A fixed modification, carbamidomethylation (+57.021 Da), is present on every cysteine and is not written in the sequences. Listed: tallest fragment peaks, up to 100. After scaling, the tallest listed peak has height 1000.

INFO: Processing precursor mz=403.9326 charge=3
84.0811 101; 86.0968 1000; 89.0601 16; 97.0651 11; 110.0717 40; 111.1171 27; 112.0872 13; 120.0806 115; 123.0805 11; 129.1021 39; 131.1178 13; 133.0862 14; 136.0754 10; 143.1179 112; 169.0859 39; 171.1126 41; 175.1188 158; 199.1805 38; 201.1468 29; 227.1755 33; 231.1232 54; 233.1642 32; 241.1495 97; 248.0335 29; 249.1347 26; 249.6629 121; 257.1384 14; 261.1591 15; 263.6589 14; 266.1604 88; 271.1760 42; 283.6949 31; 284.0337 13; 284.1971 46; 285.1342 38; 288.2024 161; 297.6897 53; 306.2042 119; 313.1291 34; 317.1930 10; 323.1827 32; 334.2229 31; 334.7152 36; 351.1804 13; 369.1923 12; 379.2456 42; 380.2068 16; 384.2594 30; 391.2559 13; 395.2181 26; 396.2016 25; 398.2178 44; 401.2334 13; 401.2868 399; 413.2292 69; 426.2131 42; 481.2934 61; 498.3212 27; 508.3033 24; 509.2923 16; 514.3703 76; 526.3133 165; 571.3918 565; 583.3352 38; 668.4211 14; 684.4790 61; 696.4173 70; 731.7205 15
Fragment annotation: 175.1188 y1 +R | 288.2024 y2 +L | 401.2868 y3 +L | 201.1468 y3++ | 514.3703 y4 +I | 571.3918 y5 +G | 684.4790 y6 +I | 266.1604 b2 +KH | 413.2292 b3 +F | 526.3133 b4 +L | 263.6589 b4++ | 696.4173 b6 +IG | 271.1760 y2-NH3 | 384.2594 y3-NH3 | 249.1347 b2-NH3 | 395.2181 b3-H2O | 396.2016 b3-NH3 | 508.3033 b4-H2O | 498.3212 a4 | 668.4211 a6 | 143.1179 internal IG-CO | 171.1126 internal IG | 199.1805 internal LI-CO | 227.1755 internal LI | 233.1642 internal FL-CO | 257.1384 internal HF-CO | 261.1591 internal FL | 284.1971 internal LIG | 285.1342 internal HF | 398.2178 internal HFL | 84.0811 K-NH3 immonium | 86.0968 L/I immonium | 110.0717 H immonium | 112.0872 R-NH3 immonium | 120.0806 F immonium
Match: KHFLIGILLR
Probability correct: 0.99
Modifications: none
Calculated monoisotopic mass: 1208.7757 Da
Precursor mass error: +0.2 ppm
Intensity explained: 77%
Backbone bonds with an ion: 8 of 9
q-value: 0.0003
Measured neutral mass: 1208.776 Da
Order not fixed by the main ion series: K1-H2

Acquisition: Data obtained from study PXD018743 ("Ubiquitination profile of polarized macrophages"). The origin of the sample is Mus musculus. Sample details: material: macrophages; treatment: vehicle (PBS); extract: K-ε-GG ubiquitin remnant peptide enrichment. Protein cleavage by trypsin. Instrument: Q Exactive (fragmentation by HCD).